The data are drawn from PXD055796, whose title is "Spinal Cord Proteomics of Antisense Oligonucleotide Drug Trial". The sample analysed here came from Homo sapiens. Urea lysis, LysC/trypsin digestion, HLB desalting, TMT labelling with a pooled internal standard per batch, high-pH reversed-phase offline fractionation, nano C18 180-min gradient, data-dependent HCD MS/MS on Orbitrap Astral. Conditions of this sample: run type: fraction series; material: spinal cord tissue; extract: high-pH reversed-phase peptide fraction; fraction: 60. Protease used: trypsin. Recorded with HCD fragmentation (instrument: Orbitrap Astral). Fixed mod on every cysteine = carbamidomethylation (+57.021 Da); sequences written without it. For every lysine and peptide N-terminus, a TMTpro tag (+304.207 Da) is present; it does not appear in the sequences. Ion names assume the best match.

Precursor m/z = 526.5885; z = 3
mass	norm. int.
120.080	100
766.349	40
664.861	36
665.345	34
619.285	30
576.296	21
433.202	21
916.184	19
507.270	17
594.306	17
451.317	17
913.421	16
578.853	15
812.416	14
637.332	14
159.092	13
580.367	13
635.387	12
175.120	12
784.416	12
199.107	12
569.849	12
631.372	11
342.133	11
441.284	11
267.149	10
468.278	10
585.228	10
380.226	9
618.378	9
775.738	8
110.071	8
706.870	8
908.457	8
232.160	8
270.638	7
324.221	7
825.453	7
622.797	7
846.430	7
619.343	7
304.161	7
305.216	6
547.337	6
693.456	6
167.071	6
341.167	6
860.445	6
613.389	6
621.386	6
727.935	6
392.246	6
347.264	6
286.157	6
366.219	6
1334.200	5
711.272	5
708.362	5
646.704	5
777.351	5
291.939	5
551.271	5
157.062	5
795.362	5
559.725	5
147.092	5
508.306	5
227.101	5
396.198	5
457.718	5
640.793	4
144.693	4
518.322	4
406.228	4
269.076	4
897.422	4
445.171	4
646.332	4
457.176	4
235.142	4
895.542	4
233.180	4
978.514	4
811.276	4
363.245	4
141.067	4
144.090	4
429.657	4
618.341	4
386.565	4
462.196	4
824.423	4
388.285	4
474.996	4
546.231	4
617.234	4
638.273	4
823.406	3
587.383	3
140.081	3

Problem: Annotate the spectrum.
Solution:
- 175.120: y1
- 304.161: y2
- 433.202: y3
- 619.285: y4
- 766.349: y5
- 913.421: y6
- 392.246: b1
- 507.270: b2
- 594.306: b3
- 665.345: b4
- 812.416: b5
- 576.296: b3-H2O
- 784.416: a5
- 445.171: internal WEE
- 120.080: imm(F)
- 159.092: imm(W)
- 305.216: whole tag

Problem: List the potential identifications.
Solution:
1. SDSAFFWEER 99%

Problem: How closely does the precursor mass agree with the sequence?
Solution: The m/z should be 526.5900 in theory, so the error is -2.9 ppm.

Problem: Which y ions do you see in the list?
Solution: y1, y2, y3, y4, y5 and y6.

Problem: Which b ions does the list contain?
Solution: b1, b2, b3, b4 and b5.

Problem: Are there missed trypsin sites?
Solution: It has none.